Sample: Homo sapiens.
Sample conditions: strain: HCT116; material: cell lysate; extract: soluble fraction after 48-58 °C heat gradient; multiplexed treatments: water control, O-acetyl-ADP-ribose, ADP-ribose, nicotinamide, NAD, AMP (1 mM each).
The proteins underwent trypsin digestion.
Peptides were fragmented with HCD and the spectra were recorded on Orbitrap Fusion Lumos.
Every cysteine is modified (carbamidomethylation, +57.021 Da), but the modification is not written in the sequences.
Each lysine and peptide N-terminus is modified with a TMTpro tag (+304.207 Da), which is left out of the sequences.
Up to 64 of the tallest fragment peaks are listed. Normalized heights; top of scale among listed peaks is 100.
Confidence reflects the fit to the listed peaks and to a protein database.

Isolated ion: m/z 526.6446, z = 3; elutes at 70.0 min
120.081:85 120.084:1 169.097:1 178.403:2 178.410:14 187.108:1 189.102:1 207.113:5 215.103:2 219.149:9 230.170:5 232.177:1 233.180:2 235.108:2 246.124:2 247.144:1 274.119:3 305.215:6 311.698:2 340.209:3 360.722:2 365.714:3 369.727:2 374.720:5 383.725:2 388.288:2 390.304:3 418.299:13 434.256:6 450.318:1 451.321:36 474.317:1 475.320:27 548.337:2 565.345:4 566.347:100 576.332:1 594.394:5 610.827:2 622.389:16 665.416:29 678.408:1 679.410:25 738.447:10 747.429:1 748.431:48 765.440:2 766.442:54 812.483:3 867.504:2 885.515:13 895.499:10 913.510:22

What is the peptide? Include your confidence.
LGFGSFVDK [very likely, 85%]; else IGFGSFVDK [long shot, 10%]

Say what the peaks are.
120.081  immonium F
187.108  int VD-CO
207.113  int SF-CO
215.103  int VD
219.149  int FV-CO
235.108  int SF
247.144  int FV
305.215  whole tag
390.304  a1
418.299  b1
451.321  y1
475.320  b2
548.337  y2-H2O
566.347  y2
594.394  a3
622.389  b3
665.416  y3
679.410  b4
738.447  a5
748.431  b5-H2O
766.442  b5
812.483  y4
885.515  a6
895.499  b6-H2O
913.510  b6

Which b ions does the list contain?
b1, b2, b3, b4, b5 and b6.